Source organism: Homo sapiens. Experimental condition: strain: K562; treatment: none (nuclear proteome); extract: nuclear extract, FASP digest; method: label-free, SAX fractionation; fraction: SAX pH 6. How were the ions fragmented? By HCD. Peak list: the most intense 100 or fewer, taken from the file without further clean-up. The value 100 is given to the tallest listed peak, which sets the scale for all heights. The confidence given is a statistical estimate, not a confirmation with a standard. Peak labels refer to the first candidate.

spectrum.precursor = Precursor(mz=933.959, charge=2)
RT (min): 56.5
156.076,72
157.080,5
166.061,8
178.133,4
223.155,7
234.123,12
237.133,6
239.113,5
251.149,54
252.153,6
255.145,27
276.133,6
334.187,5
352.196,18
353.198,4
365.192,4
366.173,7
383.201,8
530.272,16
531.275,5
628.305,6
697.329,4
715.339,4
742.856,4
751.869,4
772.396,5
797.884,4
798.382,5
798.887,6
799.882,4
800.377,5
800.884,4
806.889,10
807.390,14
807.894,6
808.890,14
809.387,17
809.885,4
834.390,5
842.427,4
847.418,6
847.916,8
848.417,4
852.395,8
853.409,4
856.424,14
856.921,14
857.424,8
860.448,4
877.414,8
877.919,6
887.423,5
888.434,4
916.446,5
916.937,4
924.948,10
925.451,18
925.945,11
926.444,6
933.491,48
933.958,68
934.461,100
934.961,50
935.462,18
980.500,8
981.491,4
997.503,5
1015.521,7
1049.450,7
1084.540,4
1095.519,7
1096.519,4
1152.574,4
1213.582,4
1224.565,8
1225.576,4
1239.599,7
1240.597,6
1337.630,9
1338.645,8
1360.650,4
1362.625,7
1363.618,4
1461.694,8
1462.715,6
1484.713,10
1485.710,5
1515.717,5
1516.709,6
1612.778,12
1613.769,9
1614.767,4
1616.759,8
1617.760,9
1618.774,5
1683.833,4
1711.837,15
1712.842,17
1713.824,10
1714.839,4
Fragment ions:
y1	156.076
y2	255.145
y3	383.201
y4	530.272
y6	772.396
y7	887.423
y8	1015.521
y9	1152.574
y10	1239.599
y12	1515.717
y13	1616.759
y13++	808.890
y14++	877.414
b2	251.149
b3	352.196
b5	628.305
b6	715.339
b7	852.395
b8	980.500
b9	1095.519
b10	1224.565
b11	1337.630
b12	1484.713
b12++	742.856
b13	1612.778
b13++	806.889
b14	1711.837
b14++	856.424
y2-H2O	237.133
y3-H2O	365.192
y3-NH3	366.173
y8-H2O	997.503
y13-NH3++	800.377
b3-H2O	334.187
b6-H2O	697.329
b7-H2O	834.390
b13-H2O++	797.884
b13-NH3++	798.382
b14-H2O++	847.418
b14-NH3++	847.916
a2	223.155
a14	1683.833
p-H2O++	924.948
p-NH3++	925.451
p++	933.958
HT internal	239.113
FQ internal	276.133
y1 13C	157.080
b2 13C	252.153
b3 13C	353.198
y4 13C	531.275
b13-NH3++ 13C	798.887
y13-NH3++ 13C	800.884
b13++ 13C	807.390
b13++ 13C2	807.894
y13++ 13C	809.387
y13++ 13C2	809.885
b14-NH3++ 13C	848.417
b14++ 13C	856.921
b14++ 13C2	857.424
y14++ 13C	877.919
y7 13C	888.434
p-NH3++ 13C	925.945
p-NH3++ 13C2	926.444
p++ 13C	934.461
p++ 13C2	934.961
p++ 13C3	935.462
b9 13C	1096.519
b10 13C	1225.576
y10 13C	1240.597
b11 13C	1338.645
b12 13C	1485.710
y12 13C	1516.709
b13 13C	1613.769
b13 13C2	1614.767
y13 13C	1617.760
y13 13C2	1618.774
b14 13C	1712.842
Possible identities: {"LHTFESHKDEIFQVH": "99%"}
Mods: none | Elemental formula: C85H123N23O25 | Share of listed intensity explained: 85% | Bond coverage: 13 of 14 | Species: Homo sapiens | Measured neutral mass: 1865.903 Da